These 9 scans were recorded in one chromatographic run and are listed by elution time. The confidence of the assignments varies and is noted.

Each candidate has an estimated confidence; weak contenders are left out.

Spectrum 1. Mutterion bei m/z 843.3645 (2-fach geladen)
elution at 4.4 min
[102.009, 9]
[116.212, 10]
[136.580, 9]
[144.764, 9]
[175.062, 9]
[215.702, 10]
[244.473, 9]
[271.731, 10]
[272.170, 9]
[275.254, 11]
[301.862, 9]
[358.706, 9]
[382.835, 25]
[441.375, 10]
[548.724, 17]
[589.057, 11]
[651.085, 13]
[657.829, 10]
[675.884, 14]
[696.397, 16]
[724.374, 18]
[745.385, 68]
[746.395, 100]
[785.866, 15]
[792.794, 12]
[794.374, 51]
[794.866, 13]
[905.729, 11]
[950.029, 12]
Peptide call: unidentified

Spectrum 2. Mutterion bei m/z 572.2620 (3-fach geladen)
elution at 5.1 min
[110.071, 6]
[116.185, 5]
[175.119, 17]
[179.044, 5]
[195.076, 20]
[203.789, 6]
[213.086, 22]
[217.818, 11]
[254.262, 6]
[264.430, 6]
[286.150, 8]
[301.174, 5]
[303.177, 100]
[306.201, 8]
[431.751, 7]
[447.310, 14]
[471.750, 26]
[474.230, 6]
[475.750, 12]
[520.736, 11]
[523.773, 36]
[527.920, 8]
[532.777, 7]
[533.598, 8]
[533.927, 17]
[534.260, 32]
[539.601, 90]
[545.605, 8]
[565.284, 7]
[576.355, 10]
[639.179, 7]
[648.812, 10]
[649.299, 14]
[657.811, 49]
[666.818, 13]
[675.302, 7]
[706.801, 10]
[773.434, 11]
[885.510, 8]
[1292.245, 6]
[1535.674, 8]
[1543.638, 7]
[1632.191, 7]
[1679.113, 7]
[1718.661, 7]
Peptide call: (tmt)-RRS(ph)SEDGEADQR [80%]; or (tmt)-RRSS(ph)EDGEADQR [10%]
The site of the modification is ambiguous.
What each peak is for the leading candidate: {"y1": 175.119, "y2-NH3": 286.150, "y2": 303.177, "b3-H3PO4++": 306.201, "b6-H3PO4++": 471.750, "b6++": 520.736, "precursor-H3PO4+++": 539.601, "b10-H3PO4++": 657.811, "y6": 675.302, "b10++": 706.801}

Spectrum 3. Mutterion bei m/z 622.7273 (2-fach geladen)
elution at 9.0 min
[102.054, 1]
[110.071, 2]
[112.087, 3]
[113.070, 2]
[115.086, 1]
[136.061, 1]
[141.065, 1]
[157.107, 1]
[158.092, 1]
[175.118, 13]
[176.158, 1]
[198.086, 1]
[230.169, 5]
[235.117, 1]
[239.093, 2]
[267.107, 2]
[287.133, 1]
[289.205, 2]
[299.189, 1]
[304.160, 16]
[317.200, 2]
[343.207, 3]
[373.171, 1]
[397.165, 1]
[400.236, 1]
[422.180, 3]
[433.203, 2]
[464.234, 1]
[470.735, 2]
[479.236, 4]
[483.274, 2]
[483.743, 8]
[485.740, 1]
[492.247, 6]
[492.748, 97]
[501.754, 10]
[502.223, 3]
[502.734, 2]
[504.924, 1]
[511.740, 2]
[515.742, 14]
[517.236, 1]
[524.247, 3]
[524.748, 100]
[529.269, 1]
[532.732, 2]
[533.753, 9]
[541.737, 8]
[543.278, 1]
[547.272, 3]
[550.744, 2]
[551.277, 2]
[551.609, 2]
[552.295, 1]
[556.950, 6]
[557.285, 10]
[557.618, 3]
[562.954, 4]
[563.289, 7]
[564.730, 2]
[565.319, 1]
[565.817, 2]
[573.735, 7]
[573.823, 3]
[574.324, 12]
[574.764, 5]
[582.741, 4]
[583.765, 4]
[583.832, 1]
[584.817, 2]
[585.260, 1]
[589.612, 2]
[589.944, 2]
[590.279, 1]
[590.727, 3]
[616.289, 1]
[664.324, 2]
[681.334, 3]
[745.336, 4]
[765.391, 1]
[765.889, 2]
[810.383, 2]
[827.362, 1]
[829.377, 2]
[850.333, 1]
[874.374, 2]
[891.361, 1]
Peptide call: (tmt)-SM(ox)T(ph)S(ph)EER [80%]; or (tmt)-S(ph)M(ox)TS(ph)EER [10%]
The site of the modification is ambiguous.
What each peak is for the leading candidate: {"imm(E)": 102.054, "imm(R-NH3)": 112.087, "y1-H2O": 157.107, "y1-NH3": 158.092, "y1": 175.118, "whole tag": 230.169, "y2-NH3": 287.133, "a1": 289.205, "y2": 304.160, "b1": 317.200, "b2-CH4SO": 400.236, "y3": 433.203, "b2": 464.234, "y4-H3PO4": 502.223, "b3-H3PO4": 547.272, "precursor-H3PO4++": 573.735, "precursor-CH4SO++": 590.727}

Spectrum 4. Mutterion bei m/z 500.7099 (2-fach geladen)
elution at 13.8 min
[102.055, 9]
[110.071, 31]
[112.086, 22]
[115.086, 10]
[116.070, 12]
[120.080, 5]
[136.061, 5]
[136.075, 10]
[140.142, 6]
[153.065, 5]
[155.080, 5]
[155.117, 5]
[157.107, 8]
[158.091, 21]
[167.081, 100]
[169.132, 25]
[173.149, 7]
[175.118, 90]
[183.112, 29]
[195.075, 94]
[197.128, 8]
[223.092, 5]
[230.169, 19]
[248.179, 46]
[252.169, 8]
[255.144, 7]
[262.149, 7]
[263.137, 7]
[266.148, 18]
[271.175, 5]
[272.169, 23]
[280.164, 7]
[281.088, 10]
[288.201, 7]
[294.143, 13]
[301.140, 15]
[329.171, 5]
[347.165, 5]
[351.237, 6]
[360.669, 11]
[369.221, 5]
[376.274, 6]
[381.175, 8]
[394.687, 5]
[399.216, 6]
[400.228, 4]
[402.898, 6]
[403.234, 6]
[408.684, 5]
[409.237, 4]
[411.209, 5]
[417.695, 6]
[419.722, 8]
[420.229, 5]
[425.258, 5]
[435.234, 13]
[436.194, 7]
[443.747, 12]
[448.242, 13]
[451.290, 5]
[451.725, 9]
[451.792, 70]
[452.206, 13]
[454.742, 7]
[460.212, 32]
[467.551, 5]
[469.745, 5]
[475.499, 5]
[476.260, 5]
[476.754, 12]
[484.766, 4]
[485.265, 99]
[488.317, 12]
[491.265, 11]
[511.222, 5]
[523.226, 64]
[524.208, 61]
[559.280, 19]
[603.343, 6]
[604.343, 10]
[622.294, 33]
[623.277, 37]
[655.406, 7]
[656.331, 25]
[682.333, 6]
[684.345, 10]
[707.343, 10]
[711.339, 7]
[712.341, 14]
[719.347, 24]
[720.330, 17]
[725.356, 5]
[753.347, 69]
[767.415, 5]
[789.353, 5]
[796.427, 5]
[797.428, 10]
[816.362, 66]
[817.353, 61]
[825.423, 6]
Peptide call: no confident match

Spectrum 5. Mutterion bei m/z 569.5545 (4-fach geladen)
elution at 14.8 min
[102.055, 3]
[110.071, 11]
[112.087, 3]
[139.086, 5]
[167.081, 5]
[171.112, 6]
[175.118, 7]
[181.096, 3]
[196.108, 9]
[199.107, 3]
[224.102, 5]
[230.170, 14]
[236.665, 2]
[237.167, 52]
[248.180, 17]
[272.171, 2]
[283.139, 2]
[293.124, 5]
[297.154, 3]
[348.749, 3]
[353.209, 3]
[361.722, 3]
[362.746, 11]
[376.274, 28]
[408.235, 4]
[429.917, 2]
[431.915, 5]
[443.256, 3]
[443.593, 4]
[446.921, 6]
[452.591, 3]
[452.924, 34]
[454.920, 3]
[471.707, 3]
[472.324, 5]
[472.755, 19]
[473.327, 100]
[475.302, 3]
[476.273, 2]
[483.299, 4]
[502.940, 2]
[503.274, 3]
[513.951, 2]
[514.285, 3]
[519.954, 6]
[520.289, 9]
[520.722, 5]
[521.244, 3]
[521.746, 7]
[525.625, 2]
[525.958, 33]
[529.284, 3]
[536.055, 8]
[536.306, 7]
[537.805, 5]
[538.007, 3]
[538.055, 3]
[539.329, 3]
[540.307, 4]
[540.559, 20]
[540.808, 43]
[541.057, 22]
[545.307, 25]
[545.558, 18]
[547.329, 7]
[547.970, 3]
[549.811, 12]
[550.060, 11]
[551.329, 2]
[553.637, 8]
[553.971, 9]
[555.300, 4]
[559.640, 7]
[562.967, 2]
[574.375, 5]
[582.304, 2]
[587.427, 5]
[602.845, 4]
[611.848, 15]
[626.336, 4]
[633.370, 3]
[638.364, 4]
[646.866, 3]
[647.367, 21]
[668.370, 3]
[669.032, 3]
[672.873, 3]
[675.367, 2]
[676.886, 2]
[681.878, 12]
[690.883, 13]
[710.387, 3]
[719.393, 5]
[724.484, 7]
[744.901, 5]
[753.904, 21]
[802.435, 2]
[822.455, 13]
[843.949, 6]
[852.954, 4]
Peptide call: unknown

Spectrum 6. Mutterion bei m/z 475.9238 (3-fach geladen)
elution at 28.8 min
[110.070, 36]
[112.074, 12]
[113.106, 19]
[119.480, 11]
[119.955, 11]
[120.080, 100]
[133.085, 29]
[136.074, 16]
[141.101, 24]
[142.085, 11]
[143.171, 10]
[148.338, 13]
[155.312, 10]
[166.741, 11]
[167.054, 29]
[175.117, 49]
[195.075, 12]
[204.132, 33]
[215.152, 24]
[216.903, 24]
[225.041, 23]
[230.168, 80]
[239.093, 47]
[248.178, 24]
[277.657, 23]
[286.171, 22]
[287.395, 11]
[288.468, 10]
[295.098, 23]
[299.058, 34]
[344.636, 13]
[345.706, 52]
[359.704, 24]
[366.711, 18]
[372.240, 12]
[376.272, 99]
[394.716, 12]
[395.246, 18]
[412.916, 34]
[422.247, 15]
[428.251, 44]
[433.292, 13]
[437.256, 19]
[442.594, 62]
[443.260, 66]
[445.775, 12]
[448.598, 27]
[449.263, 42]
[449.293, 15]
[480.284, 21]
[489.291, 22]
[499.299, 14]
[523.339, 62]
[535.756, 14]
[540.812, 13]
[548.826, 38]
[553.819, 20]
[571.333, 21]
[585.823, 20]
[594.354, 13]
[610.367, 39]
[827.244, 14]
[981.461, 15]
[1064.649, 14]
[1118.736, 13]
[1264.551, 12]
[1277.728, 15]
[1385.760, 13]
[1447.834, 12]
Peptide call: no reliable match

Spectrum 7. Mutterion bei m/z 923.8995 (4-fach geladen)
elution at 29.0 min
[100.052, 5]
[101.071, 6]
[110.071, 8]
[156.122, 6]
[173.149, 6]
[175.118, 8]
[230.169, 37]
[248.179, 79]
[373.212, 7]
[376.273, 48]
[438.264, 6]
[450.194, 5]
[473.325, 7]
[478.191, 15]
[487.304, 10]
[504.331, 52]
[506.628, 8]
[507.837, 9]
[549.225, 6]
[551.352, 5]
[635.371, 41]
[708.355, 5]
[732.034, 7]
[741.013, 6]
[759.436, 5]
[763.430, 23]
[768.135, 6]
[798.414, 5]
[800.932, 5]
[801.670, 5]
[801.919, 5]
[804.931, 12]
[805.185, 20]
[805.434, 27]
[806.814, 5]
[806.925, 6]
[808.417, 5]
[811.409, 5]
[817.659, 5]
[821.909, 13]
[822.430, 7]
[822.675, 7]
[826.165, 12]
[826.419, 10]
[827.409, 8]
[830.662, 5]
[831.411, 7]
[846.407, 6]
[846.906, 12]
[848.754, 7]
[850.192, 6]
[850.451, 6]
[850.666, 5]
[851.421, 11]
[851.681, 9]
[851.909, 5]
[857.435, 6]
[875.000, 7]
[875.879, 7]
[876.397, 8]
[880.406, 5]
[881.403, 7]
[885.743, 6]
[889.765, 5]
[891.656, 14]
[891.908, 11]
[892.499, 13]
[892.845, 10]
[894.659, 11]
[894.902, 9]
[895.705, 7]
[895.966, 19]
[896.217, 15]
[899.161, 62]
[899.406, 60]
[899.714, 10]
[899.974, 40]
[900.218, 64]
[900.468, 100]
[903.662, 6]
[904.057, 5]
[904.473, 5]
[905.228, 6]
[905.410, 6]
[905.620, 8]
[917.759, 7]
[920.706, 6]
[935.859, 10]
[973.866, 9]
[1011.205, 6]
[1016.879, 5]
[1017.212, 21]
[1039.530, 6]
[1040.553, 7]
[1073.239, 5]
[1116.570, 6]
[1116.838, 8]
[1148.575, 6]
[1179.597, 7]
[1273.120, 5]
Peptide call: no reliable match

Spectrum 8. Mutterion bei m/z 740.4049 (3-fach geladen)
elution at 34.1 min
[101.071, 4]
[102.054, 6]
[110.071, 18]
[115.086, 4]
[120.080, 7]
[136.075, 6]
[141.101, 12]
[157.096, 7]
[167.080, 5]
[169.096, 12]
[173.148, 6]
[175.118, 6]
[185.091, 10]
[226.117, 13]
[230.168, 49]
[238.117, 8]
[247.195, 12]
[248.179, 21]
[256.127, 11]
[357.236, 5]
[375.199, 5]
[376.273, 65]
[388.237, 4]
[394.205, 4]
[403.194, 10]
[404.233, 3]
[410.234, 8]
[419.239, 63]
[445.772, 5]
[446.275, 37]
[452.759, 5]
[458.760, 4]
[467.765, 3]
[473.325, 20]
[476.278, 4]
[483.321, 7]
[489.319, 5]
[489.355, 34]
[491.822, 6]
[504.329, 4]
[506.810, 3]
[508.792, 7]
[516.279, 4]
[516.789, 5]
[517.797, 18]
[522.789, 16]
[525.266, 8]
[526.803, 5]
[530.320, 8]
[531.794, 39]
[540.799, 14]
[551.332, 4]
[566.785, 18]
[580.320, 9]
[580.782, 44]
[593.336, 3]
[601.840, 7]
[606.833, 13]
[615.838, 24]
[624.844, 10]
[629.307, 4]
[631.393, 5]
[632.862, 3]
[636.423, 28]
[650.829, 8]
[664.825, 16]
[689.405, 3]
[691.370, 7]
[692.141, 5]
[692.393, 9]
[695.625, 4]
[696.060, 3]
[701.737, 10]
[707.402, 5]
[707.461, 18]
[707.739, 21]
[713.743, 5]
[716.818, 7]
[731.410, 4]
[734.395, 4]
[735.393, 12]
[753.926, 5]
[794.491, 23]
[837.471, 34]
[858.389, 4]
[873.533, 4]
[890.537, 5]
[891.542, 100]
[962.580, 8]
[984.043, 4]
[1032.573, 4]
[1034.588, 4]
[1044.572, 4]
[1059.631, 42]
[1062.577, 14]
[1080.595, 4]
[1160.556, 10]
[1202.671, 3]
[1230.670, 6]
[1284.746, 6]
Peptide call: not identified

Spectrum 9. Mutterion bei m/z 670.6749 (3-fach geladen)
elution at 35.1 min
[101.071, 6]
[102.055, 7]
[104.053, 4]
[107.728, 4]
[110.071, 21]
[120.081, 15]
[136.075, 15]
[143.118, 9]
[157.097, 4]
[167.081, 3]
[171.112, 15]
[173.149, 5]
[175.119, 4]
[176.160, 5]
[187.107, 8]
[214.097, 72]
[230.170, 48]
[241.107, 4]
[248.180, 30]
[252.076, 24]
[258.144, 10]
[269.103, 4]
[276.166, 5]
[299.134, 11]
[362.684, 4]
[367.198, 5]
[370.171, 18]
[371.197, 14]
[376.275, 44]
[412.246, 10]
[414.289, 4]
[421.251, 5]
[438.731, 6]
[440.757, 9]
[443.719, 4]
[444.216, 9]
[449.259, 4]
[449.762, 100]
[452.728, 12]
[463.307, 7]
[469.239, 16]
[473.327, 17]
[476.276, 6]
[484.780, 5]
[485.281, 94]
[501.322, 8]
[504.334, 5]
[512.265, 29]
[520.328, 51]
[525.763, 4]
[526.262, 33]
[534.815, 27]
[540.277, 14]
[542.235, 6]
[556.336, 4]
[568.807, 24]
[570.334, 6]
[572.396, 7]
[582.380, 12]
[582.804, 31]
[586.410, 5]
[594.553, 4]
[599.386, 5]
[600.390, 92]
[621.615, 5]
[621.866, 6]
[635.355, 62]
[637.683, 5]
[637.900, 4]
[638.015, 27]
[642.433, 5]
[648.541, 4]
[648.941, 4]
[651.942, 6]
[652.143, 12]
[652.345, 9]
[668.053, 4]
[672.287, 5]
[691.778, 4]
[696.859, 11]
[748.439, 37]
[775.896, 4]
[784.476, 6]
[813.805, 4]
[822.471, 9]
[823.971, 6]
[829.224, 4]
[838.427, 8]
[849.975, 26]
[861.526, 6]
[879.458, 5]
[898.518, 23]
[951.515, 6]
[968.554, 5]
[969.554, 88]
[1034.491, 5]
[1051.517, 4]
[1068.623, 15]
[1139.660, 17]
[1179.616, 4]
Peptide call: not identified

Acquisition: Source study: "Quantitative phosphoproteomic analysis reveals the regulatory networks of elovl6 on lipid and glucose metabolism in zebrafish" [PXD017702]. Sample origin: Danio rerio. Liver lysis in 8 M urea, trypsin digestion, TMT labelling and pooling, high-pH reverse-phase fractionation into 6 fractions, IMAC phosphopeptide enrichment; nanoLC (EASY-nLC 1000) Q Exactive Plus DDA, HCD. Experimental condition: material: liver; extract: IMAC phosphopeptide enrichment; tmt mix: wild type and elovl6 knockout livers. The peptides result from digestion with trypsin. Data were collected with HCD fragmentation on Q Exactive Plus.